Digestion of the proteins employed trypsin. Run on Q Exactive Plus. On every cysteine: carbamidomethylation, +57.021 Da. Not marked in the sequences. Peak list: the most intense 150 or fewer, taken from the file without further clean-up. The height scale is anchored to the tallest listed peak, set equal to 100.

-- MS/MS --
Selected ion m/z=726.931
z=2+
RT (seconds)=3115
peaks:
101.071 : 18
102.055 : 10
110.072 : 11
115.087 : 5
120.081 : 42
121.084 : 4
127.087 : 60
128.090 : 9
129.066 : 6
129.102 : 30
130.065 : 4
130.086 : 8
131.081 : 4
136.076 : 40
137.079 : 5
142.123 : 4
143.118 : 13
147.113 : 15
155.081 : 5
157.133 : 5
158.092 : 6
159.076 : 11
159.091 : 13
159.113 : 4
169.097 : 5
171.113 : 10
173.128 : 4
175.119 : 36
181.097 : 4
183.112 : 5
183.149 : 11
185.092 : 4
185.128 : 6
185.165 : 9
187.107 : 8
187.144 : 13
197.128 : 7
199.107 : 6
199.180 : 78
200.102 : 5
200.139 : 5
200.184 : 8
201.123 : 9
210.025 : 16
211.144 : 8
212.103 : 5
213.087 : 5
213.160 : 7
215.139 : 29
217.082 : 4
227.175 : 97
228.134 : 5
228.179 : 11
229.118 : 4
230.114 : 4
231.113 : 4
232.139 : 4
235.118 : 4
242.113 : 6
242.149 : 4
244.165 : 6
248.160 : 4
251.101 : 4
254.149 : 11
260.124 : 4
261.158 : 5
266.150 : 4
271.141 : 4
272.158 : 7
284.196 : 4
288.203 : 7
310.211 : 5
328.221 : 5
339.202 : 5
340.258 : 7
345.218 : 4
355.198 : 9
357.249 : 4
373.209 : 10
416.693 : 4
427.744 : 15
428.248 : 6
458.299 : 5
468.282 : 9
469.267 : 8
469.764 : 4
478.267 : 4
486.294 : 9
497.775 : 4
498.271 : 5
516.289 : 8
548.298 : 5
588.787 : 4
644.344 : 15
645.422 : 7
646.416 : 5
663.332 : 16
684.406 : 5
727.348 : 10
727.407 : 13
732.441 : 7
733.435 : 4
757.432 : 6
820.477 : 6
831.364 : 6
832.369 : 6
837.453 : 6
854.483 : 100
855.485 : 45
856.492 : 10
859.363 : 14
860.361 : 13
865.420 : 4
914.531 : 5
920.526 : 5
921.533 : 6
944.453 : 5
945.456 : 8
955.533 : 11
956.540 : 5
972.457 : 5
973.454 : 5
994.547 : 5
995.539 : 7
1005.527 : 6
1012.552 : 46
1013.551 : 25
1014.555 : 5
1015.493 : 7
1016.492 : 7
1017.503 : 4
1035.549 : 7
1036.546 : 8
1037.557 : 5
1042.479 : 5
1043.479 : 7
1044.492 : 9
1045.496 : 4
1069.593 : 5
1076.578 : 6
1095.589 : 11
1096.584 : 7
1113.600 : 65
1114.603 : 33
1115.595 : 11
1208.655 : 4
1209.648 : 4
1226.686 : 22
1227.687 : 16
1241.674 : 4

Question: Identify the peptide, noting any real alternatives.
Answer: {"LLITGTPLQNNLR": "99%"}

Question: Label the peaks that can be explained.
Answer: 101.071 = immonium Q; 131.081 = internal-TG-CO; 158.092 = y1-NH3; 159.076 = internal-TG; 171.113 = internal-TP-CO; 175.119 = y1; 181.097 = internal-TP-H2O; 183.149 = internal-PL-CO; 187.144 = internal-IT-CO; 197.128 = internal-IT-H2O; 199.107 = internal-TP; 199.180 = a2; 200.139 = internal-NL-CO; 200.184 = a2+i; 211.144 = internal-PL; 215.139 = internal-IT; 227.175 = b2; 228.134 = internal-NL; 228.179 = b2+i; 242.113 = internal-TGT-H2O; 242.149 = internal-LQ; 254.149 = internal-ITG-H2O; 260.124 = internal-TGT; 272.158 = internal-ITG; 288.203 = y2; 310.211 = internal-LIT-H2O; 328.221 = internal-LIT; 339.202 = internal-PLQ; 340.258 = b3; 373.209 = internal-ITGT; 427.744 = y7^2; 428.248 = y7^2+i; 469.267 = y8-H2O^2; 478.267 = y8^2; 497.775 = y9-H2O^2; 498.271 = y9-NH3^2; 516.289 = y4; 548.298 = y10-H2O^2; 644.344 = y5; 757.432 = y6; 837.453 = y7-NH3; 854.483 = y7; 855.485 = y7+i; 856.492 = y7+2i; 955.533 = y8; 956.540 = y8+i; 994.547 = y9-H2O; 1012.552 = y9; 1013.551 = y9+i; 1014.555 = y9+2i; 1095.589 = y10-H2O; 1096.584 = y10-H2O+i; 1113.600 = y10; 1114.603 = y10+i; 1226.686 = y11; 1227.687 = y11+i

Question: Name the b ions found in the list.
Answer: b2 and b3.

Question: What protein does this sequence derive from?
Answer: Imitation switch isoform 1, alias nucleosome remodeling factor 140 kDa subunit (NURF-140, B7G2T7), residues 308 to 320.

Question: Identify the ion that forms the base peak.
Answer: Identity of m/z 854.483: y7 - the last 7 residues (PLQNNLR), charge 1+.